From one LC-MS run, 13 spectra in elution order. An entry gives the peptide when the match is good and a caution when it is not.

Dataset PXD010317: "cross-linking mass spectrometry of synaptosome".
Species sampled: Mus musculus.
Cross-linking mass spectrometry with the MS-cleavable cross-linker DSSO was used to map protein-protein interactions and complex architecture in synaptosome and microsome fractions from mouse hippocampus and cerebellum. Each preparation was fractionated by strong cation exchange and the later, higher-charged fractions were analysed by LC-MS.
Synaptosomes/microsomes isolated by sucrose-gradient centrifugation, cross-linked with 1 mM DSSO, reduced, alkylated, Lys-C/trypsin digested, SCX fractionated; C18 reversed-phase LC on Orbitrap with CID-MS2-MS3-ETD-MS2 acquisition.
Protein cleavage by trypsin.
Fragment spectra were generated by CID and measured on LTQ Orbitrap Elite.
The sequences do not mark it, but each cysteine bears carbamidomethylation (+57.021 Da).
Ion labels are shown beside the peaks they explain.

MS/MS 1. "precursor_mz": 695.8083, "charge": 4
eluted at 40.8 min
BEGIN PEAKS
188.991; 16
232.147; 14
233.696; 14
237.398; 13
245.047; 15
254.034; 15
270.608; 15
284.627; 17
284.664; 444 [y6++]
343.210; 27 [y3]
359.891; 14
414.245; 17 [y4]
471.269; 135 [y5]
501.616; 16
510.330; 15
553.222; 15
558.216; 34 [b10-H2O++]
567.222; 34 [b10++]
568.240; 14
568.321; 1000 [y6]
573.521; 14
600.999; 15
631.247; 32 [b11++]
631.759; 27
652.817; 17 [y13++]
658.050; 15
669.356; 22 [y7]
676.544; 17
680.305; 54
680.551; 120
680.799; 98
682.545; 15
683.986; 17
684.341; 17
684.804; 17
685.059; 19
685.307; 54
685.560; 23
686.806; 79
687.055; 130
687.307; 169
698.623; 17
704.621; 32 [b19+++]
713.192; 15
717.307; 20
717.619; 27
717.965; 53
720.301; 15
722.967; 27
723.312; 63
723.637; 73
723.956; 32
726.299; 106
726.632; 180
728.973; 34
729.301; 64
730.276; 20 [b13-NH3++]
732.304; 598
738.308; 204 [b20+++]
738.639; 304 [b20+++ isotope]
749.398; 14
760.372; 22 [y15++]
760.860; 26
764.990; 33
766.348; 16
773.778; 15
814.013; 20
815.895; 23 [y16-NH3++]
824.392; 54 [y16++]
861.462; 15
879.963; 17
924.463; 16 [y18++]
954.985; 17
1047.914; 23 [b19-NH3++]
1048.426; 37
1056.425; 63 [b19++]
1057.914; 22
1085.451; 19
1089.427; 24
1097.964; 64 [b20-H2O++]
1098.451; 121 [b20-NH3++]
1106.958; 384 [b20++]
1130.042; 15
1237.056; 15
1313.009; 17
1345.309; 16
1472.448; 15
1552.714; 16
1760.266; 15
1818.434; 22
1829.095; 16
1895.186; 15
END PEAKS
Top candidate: AHTESCSCSLQQSPHADNTTPGAPAR (90%)

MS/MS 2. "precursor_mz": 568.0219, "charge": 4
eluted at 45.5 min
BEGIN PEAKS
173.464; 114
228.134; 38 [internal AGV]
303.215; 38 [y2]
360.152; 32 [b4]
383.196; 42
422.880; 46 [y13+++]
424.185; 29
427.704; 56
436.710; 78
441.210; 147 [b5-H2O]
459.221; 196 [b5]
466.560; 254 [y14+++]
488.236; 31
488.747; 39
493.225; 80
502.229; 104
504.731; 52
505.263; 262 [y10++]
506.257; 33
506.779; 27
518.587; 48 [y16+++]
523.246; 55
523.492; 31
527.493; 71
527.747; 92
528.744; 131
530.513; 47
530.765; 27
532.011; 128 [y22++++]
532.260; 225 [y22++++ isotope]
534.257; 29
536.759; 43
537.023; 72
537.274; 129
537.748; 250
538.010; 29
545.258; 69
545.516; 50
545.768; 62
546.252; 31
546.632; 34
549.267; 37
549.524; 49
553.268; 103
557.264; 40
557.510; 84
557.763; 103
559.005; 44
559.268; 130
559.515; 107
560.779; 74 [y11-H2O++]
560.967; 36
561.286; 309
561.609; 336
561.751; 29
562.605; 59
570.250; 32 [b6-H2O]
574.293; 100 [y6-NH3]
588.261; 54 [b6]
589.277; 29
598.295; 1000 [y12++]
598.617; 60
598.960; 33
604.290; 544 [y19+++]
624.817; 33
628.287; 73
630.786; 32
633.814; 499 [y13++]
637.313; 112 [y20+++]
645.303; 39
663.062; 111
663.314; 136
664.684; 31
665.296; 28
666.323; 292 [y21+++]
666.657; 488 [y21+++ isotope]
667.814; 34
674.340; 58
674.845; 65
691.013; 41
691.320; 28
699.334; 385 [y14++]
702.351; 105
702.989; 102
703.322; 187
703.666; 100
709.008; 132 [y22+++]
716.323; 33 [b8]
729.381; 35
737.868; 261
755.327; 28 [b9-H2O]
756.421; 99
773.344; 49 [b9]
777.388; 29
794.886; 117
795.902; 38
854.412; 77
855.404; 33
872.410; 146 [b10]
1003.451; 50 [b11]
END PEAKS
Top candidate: GSQSVEGAGVMAGEPPSHSSGGRK (99%)

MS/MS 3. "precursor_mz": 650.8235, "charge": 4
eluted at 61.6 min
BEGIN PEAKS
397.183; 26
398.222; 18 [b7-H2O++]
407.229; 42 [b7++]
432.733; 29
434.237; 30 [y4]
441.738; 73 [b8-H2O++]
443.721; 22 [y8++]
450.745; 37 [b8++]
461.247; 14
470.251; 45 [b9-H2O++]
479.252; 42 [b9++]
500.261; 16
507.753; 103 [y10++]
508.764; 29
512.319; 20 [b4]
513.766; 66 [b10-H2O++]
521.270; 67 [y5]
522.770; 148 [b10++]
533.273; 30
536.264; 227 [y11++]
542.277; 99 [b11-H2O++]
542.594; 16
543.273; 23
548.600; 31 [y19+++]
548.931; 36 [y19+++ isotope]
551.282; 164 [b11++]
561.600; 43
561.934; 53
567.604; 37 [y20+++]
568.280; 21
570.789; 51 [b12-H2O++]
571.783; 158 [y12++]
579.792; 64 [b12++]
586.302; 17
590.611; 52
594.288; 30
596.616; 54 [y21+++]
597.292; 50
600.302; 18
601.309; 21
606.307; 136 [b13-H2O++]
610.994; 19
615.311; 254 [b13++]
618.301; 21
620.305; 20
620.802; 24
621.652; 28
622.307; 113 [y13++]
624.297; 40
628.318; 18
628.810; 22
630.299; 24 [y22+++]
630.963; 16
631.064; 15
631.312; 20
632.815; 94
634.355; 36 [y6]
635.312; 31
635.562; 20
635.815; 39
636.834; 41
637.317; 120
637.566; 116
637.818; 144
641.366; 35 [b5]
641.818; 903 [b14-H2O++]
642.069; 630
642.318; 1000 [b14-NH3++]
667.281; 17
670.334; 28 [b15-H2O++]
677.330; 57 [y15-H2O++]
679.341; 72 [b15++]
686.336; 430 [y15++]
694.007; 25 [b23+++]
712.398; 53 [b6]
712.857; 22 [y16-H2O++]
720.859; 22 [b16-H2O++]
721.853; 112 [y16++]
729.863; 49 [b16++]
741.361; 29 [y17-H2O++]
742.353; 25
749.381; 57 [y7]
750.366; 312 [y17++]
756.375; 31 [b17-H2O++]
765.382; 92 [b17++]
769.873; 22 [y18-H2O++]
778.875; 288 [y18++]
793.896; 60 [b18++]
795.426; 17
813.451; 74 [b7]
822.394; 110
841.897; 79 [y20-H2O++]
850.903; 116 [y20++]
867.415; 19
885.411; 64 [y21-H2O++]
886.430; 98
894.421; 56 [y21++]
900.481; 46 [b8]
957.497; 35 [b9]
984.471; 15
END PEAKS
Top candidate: ERLLEATSGSGGAAGTAGGAHDLSSTAR (99%)

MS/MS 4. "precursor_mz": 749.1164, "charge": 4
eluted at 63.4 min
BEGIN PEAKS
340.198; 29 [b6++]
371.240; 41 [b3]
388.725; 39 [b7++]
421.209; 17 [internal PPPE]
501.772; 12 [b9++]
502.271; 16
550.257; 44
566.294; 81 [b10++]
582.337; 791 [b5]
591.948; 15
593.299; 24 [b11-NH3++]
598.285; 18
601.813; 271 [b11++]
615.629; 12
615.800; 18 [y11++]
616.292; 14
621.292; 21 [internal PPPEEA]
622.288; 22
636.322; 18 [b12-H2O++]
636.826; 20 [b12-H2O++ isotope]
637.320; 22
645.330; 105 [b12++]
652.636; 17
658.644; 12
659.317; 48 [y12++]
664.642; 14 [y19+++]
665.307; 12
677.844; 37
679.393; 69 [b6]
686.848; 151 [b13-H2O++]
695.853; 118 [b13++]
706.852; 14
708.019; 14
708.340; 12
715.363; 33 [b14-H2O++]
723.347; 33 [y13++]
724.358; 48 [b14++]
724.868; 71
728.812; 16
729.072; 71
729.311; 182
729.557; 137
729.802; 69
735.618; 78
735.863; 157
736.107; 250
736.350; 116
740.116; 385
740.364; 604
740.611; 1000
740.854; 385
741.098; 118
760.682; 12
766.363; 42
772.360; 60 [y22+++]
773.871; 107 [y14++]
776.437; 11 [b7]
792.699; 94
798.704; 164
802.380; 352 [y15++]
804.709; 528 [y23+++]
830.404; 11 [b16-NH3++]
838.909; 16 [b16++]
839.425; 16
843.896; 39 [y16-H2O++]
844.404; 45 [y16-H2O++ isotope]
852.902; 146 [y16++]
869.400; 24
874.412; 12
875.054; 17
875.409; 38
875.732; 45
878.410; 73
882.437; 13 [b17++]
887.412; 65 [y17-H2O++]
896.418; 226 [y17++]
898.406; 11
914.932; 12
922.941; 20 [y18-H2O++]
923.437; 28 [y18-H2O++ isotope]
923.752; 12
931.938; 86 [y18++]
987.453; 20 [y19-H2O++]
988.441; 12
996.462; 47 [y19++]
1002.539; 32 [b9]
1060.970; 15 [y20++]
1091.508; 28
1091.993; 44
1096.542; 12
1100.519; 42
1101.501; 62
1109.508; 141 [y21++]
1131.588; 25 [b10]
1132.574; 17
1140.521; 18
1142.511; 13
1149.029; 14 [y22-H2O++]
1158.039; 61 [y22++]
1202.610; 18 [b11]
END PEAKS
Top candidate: RTLPNPPPEEASTGTQSTYSTMGTASRR (99%)

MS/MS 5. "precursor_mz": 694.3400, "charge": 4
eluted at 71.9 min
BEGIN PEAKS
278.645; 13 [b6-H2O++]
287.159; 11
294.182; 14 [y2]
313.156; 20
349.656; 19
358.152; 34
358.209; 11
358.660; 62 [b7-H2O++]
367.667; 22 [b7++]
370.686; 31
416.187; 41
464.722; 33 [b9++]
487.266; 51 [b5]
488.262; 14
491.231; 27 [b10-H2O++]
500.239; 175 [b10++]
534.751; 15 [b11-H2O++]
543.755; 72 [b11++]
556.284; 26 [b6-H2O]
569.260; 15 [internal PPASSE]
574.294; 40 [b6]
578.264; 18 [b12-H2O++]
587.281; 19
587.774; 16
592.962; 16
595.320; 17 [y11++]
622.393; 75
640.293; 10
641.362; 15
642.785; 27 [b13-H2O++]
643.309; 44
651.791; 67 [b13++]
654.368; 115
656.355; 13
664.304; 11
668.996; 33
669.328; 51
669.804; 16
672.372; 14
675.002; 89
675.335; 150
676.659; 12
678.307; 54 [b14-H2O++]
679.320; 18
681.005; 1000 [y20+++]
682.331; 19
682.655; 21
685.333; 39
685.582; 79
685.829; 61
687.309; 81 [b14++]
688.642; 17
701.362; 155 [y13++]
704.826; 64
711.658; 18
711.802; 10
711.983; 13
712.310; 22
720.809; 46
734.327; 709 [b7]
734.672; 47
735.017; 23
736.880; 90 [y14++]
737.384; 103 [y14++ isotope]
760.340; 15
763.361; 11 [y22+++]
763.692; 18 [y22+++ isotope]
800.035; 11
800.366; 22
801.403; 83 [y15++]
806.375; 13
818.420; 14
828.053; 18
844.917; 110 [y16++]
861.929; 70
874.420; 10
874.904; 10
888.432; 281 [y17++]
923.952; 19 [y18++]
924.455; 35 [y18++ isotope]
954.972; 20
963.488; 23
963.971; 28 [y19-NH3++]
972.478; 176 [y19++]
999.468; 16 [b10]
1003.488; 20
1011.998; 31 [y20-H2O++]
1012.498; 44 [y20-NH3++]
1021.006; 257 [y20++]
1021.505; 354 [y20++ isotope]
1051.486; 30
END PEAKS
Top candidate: RASTASCPPASSEAPDGPTNAARLDFK (90%)

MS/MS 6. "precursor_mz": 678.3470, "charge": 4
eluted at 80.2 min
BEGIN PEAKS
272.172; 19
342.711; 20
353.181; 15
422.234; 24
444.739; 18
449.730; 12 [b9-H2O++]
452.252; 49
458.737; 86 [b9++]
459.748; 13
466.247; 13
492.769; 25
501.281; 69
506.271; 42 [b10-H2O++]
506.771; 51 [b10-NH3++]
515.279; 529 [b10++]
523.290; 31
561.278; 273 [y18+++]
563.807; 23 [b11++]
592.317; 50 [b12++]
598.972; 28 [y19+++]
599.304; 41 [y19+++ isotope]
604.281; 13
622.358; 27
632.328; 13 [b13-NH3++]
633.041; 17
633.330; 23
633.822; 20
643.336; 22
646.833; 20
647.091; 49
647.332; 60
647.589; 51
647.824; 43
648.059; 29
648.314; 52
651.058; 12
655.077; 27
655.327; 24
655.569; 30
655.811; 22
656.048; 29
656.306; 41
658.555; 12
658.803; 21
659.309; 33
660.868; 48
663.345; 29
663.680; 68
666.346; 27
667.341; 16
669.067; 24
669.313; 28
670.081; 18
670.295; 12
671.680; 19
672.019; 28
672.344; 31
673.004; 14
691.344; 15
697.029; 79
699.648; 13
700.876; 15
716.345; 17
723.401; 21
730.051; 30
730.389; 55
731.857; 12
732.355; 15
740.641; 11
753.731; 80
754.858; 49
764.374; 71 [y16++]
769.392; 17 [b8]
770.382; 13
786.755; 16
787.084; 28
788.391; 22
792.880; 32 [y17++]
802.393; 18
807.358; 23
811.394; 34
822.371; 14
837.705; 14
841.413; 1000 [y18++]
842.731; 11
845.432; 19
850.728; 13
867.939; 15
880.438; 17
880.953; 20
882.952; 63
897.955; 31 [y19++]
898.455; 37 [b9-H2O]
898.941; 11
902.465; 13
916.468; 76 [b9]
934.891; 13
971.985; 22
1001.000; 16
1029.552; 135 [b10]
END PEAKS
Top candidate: ERGAVQAGFLPGPAGVPREGSGTGEEGK (60%)

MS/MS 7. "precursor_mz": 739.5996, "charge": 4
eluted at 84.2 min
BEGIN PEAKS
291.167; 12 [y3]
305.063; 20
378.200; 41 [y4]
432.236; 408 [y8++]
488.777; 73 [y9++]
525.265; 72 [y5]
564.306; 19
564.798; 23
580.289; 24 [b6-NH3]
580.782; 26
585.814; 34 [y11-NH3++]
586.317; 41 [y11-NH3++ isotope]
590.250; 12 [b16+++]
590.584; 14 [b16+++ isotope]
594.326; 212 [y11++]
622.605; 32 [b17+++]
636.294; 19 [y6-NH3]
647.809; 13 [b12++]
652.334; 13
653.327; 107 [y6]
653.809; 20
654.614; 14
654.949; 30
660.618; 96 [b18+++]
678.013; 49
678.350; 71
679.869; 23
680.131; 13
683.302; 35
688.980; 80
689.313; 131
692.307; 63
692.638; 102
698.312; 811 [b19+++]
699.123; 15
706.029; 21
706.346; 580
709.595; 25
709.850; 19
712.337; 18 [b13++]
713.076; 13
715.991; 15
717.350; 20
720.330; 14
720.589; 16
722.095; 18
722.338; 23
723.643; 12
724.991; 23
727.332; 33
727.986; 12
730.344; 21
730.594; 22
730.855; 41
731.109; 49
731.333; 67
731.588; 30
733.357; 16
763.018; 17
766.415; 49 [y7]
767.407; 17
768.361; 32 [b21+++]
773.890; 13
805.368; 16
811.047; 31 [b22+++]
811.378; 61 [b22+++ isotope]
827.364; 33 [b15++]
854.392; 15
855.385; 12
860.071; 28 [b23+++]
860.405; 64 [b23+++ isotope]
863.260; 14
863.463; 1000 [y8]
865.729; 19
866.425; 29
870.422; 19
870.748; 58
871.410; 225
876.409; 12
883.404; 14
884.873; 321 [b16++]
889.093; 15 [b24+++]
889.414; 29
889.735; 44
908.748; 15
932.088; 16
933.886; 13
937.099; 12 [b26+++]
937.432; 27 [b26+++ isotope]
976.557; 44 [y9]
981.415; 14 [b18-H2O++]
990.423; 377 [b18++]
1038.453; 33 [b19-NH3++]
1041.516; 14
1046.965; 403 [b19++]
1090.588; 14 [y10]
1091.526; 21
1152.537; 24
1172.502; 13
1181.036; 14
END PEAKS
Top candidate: GRSPAQPADREEEDDDPNLPIQFSGSK (99%)

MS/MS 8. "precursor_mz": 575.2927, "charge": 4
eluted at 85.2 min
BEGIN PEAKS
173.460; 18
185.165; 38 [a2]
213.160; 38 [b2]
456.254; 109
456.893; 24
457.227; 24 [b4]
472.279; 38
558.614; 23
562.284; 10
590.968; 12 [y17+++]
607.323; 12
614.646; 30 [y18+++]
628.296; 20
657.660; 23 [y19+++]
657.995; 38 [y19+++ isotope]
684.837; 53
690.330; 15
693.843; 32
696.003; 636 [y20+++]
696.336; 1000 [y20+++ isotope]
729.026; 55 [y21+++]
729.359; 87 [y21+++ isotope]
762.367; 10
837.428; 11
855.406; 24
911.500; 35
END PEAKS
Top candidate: IVDEANARGEAVGVHCALGFGR (55%)

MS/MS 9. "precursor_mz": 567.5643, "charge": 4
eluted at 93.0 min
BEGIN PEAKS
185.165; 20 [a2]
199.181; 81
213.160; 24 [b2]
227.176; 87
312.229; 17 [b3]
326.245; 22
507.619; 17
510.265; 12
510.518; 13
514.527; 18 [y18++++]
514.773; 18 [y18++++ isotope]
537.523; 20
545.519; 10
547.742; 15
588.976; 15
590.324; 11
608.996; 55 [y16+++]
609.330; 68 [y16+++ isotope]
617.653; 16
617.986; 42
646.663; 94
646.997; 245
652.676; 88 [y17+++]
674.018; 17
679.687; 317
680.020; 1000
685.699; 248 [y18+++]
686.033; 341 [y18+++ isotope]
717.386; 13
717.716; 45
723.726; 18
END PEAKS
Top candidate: VLVMGATNRPQELDEAVLRR (60%)

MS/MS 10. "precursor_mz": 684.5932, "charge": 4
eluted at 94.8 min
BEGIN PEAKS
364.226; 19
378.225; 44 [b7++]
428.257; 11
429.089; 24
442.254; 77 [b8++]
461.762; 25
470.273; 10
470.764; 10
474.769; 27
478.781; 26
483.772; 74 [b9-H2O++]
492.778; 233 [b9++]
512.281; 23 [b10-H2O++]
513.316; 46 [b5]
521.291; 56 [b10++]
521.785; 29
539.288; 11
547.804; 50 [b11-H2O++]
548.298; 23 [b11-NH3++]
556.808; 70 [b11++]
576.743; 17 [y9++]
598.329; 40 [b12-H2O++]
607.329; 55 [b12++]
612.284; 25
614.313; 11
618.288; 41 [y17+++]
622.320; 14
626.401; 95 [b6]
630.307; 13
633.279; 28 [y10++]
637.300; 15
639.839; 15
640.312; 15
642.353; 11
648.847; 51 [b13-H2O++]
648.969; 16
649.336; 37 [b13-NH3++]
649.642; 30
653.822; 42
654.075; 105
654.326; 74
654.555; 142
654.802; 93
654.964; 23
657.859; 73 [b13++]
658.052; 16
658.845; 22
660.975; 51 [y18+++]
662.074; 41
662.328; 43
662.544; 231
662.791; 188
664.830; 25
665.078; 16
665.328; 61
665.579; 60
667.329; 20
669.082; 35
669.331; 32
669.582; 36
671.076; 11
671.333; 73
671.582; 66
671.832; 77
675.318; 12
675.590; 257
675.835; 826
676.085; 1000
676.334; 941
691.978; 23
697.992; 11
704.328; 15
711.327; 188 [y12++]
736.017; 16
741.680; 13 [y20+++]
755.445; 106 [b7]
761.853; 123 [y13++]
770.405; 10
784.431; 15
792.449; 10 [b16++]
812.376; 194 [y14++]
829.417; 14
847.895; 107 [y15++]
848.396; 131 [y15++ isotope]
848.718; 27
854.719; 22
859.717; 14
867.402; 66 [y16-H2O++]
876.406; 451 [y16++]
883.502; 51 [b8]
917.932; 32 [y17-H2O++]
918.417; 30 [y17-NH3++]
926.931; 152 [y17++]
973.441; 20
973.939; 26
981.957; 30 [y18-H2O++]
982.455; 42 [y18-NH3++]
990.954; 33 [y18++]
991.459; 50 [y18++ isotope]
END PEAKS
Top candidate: VRSGILEQTGATTGVLQSDTMDHYR (90%)

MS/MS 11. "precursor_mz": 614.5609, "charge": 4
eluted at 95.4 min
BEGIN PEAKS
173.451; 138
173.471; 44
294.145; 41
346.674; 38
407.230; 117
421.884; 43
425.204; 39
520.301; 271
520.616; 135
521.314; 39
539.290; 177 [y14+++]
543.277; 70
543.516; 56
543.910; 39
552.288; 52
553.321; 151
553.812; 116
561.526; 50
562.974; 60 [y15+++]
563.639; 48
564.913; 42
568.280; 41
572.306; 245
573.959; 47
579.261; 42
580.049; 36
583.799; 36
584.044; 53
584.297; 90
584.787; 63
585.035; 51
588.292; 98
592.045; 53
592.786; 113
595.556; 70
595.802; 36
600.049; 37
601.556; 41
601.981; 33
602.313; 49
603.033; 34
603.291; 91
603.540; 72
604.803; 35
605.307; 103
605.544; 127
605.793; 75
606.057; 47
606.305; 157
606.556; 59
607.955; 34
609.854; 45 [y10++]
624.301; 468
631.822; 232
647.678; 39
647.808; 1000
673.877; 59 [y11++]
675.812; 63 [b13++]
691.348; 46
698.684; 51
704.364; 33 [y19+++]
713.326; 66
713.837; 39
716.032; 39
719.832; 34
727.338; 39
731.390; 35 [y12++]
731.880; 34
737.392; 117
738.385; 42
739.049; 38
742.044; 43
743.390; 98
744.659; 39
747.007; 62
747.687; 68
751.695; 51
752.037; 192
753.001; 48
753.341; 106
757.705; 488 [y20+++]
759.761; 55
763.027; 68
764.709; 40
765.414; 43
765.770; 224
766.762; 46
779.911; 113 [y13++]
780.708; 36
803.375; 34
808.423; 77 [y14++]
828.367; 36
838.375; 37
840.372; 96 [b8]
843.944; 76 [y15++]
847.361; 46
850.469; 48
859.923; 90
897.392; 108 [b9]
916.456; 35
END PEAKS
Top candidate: ALCDHTAAGPDQLSFQRGELLR (90%)

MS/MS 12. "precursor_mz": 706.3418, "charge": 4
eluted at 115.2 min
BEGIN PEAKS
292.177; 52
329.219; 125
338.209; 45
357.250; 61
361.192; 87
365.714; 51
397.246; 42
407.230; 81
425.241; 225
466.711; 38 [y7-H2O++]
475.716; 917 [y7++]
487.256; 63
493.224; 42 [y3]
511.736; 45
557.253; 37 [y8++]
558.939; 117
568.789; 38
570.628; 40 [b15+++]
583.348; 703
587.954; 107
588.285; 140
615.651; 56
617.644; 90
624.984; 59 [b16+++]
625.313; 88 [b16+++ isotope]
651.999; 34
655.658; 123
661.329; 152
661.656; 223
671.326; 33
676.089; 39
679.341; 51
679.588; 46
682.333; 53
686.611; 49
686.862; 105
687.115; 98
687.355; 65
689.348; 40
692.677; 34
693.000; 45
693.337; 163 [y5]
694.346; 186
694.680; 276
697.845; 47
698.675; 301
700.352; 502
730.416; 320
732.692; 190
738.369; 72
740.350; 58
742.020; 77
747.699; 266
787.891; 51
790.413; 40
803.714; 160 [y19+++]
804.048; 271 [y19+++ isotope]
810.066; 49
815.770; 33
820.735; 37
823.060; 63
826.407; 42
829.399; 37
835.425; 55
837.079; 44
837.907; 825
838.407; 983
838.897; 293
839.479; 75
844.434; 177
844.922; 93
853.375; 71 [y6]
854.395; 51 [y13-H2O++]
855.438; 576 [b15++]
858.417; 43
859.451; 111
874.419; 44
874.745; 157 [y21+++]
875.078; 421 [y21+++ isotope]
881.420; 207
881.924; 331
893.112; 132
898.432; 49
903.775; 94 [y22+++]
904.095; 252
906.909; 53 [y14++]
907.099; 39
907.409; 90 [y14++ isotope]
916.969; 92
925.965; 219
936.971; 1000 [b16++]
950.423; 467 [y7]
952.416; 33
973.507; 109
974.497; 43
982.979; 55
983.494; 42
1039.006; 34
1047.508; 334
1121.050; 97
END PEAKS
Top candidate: ISNVPRDDISLRPDMYPCSLCWK (90%)

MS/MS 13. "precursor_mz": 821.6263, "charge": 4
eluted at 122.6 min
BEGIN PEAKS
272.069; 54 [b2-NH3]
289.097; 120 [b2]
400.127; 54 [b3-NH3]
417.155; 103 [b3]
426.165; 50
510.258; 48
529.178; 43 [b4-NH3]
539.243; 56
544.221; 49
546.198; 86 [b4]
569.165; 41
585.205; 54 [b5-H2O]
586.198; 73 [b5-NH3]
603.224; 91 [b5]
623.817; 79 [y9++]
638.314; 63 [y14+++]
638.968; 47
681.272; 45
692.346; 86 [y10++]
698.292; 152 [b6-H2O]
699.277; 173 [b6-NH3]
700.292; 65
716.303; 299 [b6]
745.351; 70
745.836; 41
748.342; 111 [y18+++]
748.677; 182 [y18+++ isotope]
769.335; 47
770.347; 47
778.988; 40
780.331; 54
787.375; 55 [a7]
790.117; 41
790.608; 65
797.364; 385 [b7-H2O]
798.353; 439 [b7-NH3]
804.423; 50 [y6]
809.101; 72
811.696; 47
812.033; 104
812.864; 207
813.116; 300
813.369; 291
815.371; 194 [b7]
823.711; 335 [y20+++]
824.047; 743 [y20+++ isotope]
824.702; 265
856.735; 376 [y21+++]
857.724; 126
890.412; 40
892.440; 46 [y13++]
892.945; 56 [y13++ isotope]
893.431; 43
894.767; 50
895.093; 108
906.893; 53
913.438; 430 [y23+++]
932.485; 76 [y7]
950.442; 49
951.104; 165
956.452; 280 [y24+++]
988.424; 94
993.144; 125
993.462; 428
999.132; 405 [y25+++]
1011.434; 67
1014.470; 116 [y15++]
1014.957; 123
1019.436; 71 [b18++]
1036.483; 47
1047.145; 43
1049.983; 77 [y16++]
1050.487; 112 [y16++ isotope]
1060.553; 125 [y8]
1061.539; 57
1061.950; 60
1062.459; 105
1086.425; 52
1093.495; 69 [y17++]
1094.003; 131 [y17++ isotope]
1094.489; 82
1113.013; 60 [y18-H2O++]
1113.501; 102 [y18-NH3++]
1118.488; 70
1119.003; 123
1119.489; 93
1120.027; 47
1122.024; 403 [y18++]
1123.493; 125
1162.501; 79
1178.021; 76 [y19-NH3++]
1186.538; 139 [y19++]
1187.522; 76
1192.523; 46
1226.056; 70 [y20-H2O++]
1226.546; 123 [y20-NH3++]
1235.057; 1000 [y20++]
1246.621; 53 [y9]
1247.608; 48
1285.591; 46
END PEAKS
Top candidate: CQQEGLVPEGSADEERDHWQQFYFLSK (99%)